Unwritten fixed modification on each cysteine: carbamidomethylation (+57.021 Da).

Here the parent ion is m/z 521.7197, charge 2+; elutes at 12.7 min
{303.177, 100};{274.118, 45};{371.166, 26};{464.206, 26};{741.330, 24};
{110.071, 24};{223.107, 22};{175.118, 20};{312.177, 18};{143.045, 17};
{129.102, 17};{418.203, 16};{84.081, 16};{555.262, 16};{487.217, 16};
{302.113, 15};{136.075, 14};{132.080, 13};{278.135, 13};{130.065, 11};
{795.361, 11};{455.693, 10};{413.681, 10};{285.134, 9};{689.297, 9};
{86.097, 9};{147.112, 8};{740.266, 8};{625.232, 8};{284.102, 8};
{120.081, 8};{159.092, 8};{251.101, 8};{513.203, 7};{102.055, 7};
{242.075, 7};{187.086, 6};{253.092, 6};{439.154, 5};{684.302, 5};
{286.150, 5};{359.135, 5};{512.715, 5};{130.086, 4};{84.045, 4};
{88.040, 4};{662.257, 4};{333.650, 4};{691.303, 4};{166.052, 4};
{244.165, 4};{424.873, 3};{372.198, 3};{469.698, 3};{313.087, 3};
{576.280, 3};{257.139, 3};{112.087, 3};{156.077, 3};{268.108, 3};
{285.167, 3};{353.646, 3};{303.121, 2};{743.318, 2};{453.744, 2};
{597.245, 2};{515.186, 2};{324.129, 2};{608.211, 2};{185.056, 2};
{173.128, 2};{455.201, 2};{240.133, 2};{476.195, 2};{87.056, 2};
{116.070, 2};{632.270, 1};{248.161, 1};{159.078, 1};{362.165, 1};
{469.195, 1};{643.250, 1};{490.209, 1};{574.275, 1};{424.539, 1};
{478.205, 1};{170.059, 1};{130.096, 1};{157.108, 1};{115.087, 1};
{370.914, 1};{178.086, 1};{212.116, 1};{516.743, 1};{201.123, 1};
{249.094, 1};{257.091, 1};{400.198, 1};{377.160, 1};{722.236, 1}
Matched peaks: Imm-E-H2O 84.05, a1 88.04, Imm-E 102.06, Imm-H 110.07, Imm-R-NH3 112.09, y1-H2O 157.11, Imm-W 159.09, y1 175.12, HN[+0.9840] internal 253.09, a2 274.12, y4++ 278.14, b2-H2O 284.10, y2-H2O 285.17, y2-NH3 286.15, b2 302.11, y2 303.18, GEH internal 324.13, y5-H2O++ 333.65, b3 359.14, y6-H2O++ 362.17, y6++ 371.17, y3 418.20, GEHN[+0.9840] internal 439.15, y7-H2O++ 455.20, y7-NH3++ 455.69, y7++ 464.21, precursor-H2O++ 512.72, precursor-NH3++ 513.20, y4 555.26, b5 625.23, y5 684.30, b6 740.27, y6 741.33
Plausible peptides: {"DWGEHN[+0.9840]QR": "confident"}
Chemical formula: C43H59N15O16
Theoretical neutral mass: 1041.4264 Da
Mass error: -1.5 ppm
From protein: Scaffold attachment factor B2 (SAFB2, Q14151)
Protein positions: 846-853

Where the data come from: The specimen is from Homo sapiens. The sample: strain: K562; treatment: none (nuclear proteome); extract: nuclear extract, FASP digest; method: label-free, SAX fractionation; fraction: SAX pH 6. The digestion used trypsin. For these spectra the fragmentation method was HCD.